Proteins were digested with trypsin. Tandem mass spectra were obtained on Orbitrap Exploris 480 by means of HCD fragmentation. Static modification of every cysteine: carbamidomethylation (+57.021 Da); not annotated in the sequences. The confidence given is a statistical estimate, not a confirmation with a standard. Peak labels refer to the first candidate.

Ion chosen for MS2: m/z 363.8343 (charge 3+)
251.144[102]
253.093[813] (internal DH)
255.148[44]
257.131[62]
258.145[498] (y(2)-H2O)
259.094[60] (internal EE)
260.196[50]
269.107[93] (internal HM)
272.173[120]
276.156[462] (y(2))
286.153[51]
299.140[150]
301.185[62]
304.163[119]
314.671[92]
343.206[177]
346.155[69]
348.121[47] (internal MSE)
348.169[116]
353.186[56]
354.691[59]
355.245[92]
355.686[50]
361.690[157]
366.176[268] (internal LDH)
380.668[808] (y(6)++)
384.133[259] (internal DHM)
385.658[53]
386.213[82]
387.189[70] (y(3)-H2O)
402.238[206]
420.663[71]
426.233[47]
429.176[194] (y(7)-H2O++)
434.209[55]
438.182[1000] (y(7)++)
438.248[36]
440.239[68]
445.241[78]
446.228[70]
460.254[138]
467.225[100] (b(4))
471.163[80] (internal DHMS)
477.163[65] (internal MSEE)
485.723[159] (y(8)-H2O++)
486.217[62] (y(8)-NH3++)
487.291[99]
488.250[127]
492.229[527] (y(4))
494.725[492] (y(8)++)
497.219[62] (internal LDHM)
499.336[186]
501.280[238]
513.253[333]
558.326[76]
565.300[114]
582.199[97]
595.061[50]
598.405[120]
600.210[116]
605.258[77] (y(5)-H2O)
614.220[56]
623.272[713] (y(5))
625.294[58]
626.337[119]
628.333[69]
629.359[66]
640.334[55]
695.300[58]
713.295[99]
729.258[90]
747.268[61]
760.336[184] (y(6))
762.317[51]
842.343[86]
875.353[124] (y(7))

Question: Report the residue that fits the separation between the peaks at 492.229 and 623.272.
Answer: Observed difference: 131.043. Matching residue: methionine (M). Residue mass: 131.040.

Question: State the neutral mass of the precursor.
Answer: 1088.481 Da; that is (m/z − 1.00728) times 3.

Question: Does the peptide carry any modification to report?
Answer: Negative.

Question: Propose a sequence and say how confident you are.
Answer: TLDHMSEEK (secure)

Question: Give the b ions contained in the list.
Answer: b4.

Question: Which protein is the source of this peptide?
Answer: GTP pyrophosphokinase (relA, O52177), residues 167 to 175; number of other genes with the same peptide: 2.

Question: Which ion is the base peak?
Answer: m/z 438.182, ion y(7)++, the last 7 residues (DHMSEEK), charge 2+.